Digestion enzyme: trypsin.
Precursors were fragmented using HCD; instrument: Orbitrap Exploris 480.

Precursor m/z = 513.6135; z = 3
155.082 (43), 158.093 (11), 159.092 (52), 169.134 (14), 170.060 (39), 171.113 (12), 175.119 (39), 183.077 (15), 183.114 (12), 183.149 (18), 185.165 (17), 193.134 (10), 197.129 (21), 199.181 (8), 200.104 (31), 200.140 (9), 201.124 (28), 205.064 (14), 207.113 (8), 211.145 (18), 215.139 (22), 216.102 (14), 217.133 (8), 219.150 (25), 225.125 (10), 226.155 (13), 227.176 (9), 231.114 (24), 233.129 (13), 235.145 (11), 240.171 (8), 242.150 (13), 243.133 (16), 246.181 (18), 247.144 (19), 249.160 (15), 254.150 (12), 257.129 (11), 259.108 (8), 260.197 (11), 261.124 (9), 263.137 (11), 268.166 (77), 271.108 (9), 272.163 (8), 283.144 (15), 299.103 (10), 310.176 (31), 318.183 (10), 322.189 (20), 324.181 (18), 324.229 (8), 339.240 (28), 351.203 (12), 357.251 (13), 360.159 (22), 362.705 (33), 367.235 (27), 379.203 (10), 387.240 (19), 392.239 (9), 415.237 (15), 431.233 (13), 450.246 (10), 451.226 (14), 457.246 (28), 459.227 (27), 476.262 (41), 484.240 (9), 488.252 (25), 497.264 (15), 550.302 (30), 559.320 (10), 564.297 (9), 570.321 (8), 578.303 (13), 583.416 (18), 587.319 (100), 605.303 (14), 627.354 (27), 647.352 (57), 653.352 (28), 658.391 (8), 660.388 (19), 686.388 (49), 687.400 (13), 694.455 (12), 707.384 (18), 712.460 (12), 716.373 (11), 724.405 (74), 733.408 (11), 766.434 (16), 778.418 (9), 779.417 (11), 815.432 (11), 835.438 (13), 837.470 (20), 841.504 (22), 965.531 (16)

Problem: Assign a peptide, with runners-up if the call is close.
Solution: KPFDVVEPGLFYK
Certainty: 99%

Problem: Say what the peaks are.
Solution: b(2) = 226.155, int PGL = 268.166, y(2) = 310.176, int GLF = 318.183, int PFD = 360.159, y(6)++ = 362.705, int PGLF = 415.237, y(3) = 457.246, int PFDV = 459.227, b(4) = 488.252, b(5) = 587.319, y(5) = 627.354, a(6) = 658.391, b(6) = 686.388, y(6)-NH3 = 707.384, y(6) = 724.405, b(7) = 815.432, y(7)-H2O = 835.438

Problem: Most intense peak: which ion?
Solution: Peak m/z 587.319 -> b(5): the first 5 residues (KPFDV), charge 1+.